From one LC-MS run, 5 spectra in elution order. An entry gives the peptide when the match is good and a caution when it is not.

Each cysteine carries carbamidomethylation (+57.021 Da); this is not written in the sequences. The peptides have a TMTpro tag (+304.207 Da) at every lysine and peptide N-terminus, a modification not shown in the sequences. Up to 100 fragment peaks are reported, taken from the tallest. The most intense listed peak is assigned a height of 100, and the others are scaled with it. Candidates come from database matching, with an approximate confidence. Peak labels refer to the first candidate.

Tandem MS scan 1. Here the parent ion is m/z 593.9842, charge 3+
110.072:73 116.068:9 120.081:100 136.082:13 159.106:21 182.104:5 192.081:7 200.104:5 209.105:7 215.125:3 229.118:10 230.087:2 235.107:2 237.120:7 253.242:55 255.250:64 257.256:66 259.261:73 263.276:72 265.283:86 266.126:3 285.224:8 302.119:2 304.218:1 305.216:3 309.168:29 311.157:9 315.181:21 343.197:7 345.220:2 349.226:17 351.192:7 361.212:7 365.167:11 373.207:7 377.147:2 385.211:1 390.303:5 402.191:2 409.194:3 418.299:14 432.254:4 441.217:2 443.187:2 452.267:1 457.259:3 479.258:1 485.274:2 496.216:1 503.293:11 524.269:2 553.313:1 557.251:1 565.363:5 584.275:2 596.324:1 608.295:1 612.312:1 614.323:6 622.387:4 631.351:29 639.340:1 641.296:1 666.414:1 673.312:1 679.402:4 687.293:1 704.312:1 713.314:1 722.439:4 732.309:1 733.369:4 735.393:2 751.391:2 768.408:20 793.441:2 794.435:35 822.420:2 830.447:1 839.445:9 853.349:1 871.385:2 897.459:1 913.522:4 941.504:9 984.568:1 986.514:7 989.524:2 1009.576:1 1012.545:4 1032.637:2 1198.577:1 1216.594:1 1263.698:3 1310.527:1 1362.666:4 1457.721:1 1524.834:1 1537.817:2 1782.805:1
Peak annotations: 120.081: immonium F, 110.072: immonium H, 794.435: b5, 631.351: y6, 768.408: y7, 418.299: b1, 503.293: y5, 941.504: b6, 839.445: y8, 986.514: y9, 614.323: y6-NH3, 390.303: a1, 565.363: b2, 679.402: b4, 1362.666: y13, 432.254: y4, 622.387: b3, 1012.545: b7, 305.216: whole tag, 822.420: y8-NH3, 751.391: y7-NH3, 377.147: int(FGGD), 345.220: y3, 673.312: y13-NH3^2, 639.340: b9^2, 608.295: y12^2
Potential peptides:
1. LFGGDFAHQASVAR (0.99)

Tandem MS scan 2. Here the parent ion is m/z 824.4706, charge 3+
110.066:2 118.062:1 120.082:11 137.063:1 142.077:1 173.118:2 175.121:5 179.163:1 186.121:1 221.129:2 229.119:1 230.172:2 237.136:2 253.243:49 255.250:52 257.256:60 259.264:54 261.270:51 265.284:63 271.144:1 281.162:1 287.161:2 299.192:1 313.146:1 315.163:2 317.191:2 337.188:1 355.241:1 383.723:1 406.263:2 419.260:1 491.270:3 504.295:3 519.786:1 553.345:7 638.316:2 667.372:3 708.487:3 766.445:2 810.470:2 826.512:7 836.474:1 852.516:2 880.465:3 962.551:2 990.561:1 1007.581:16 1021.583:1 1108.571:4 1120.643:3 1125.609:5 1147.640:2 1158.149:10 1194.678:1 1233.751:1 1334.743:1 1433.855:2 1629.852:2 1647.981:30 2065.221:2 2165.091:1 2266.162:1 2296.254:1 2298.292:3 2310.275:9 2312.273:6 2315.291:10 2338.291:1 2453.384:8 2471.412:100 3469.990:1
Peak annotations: 2471.412: parent, 1007.581: y6, 120.082: immonium F, 175.121: y1, 1108.571: b8-NH3, 504.295: y6^2, 667.372: b3, 1433.855: y10, 406.263: b1, 766.445: b4, 990.561: y6-NH3, 1334.743: b10-NH3, 1233.751: y8
Potential peptides:
1. TFNVNTGSLLLPSDTKR (0.90)

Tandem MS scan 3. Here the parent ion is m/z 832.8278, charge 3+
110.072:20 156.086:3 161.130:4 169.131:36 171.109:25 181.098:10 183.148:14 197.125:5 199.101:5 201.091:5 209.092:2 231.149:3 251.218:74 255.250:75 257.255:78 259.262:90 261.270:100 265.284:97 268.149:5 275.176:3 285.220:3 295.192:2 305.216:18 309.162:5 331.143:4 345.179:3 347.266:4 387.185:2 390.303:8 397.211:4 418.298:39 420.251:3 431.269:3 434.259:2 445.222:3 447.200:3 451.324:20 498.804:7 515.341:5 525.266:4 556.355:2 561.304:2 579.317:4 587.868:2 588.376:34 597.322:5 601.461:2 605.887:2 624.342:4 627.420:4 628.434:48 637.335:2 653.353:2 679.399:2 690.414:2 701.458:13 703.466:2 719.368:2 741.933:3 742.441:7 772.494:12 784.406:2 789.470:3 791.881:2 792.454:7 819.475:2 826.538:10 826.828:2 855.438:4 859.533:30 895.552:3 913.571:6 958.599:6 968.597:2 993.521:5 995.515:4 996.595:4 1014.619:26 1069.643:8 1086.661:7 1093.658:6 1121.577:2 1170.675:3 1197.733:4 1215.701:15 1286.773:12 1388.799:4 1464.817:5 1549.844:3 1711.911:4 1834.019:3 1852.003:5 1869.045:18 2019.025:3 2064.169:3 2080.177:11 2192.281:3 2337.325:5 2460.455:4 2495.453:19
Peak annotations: 628.434: b3, 418.298: b1, 588.376: y2, 859.533: y5, 1014.619: b7, 110.072: immonium H, 451.324: y1, 305.216: whole tag, 1869.045: y15, 1215.701: y8, 701.458: y3, 772.494: y4, 826.538: b5, 390.303: a1, 1069.643: y7-NH3, 792.454: y12^2, 1086.661: y7, 958.599: y6, 1093.658: b8-H2O, 913.571: b6, 1852.003: y15-NH3, 515.341: b2, 597.322: int(PLPTST), 525.266: int(PVAEQ), 996.595: b7-H2O, 397.211: int(PVAE), 741.933: y11^2, 895.552: b6-H2O, 387.185: int(PTST), 826.828: parent-H2O^3
Potential peptides:
1. IPLPTSTPVAEQVSALHK (0.99)

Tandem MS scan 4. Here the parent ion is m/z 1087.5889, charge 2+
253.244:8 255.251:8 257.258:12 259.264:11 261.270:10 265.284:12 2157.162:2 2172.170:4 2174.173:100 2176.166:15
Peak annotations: 2174.173: parent
Potential peptides:
1. NISFTVWDVGGQDK (0.60)
2. other (0.40)

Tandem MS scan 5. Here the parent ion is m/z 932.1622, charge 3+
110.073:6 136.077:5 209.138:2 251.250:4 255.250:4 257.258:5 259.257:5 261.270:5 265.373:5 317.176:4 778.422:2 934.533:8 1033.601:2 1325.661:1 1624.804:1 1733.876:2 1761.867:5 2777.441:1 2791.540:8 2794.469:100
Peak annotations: 2794.469: parent, 934.533: y8, 110.073: immonium H, 136.077: immonium Y, 1761.867: b13, 1733.876: a13, 778.422: b5, 1033.601: y9, 1624.804: b12, 1325.661: b10
Potential peptides:
1. GSESLPETGYLWHVPLTFITSR (0.60)
2. other (0.40)

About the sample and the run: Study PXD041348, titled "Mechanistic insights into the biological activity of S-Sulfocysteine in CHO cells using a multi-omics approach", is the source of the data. This one is from Cricetulus griseus. Experimental condition: run type: fraction series; strain: CHO-K1 GS; material: cells; extract: tryptic peptides, high pH reversed-phase fraction; fraction: fraction 4. The sample was digested using trypsin. MS/MS acquired on timsTOF Pro.